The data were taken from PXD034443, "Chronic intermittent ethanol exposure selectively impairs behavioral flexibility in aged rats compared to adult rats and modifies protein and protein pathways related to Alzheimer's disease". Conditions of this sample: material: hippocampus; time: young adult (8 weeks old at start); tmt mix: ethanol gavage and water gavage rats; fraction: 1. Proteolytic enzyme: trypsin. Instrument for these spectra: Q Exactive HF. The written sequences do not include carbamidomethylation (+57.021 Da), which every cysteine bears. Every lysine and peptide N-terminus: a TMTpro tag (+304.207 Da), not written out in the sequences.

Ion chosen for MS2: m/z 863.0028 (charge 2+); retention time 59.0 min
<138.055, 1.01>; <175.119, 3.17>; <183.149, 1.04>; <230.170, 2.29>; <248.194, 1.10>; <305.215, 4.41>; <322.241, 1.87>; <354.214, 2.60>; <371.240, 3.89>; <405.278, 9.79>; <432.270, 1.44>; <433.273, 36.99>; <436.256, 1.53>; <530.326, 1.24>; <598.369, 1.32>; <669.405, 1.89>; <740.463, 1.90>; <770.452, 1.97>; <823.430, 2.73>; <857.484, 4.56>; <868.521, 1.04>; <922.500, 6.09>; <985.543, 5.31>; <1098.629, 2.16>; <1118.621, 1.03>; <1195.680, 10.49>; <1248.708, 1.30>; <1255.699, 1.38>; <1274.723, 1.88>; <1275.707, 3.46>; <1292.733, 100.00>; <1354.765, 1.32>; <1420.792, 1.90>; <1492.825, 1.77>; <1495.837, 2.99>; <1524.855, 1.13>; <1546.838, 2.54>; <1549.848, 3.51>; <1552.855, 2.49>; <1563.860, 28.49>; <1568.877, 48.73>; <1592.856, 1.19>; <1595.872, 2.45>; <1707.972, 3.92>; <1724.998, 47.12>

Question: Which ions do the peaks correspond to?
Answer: 175.119 y1 | 371.240 y3 | 598.369 y6 | 669.405 y7 | 770.452 y8 | 857.484 y9 | 985.543 y10 | 1098.629 y11 | 1195.680 y12 | 1292.733 y13 | 433.273 b1 | 530.326 b2 | 740.463 b4 | 868.521 b5 | 1255.699 b10 | 1354.765 b11 | 354.214 y3-NH3 | 1274.723 y13-H2O | 1275.707 y13-NH3 | 405.278 a1 | 1724.998 parent | 436.256 int. PPIQ | 305.215 cleaved tag

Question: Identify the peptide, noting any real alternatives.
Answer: QPPIQSTAGAVPVR (confidence 99%)

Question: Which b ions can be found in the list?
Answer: b1, b2, b4, b5, b10 and b11.